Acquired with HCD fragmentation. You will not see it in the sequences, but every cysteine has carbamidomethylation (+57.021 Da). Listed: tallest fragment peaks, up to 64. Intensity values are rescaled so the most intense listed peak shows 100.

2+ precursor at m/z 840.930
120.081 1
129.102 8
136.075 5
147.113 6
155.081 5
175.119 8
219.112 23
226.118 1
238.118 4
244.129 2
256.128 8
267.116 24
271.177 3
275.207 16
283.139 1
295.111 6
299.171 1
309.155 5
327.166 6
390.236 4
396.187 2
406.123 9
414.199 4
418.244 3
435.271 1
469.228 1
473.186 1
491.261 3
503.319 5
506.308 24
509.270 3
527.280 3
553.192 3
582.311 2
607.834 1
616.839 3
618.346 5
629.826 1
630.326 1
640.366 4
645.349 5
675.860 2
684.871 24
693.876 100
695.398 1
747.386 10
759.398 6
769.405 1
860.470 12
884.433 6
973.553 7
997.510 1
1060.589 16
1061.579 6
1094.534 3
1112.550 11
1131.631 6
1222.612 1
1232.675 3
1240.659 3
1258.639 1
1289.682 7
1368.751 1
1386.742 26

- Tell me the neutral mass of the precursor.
  The m/z less the proton mass (1.00728), all multiplied by 2, is 1679.845 Da.

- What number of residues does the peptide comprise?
  15 residues in total.

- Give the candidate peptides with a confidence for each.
  YMPGTASLIEDIDKK
Estimated confidence: 0.99

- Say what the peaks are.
  y13^2 at 693.876, y13 at 1386.742, a2 at 267.116, y13-H2O^2 at 684.871, y9 at 1060.589, y2 at 275.207, y7 at 860.470, y6 at 747.386, y1-H2O at 129.102, int PGT at 256.128, y8 at 973.553, y12 at 1289.682, y10 at 1131.631, b2 at 295.111, y14^2 at 759.398, int PGTA at 327.166, y1 at 147.113, int PG at 155.081, immonium Y at 136.075, y5 at 618.346, y4 at 503.319, y12^2 at 645.349, y3 at 390.236, int PGT-H2O at 238.118, int PGTAS at 414.199, y11^2 at 616.839, int PGTASL at 527.280, y11 at 1232.675, int DK at 244.129, y13-H2O at 1368.751, y11-H2O^2 at 607.834, int EDID at 473.186

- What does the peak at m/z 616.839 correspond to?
  What appears at m/z 616.839 is y11^2, namely the last 11 residues (TASLIEDIDKK), charge 2+.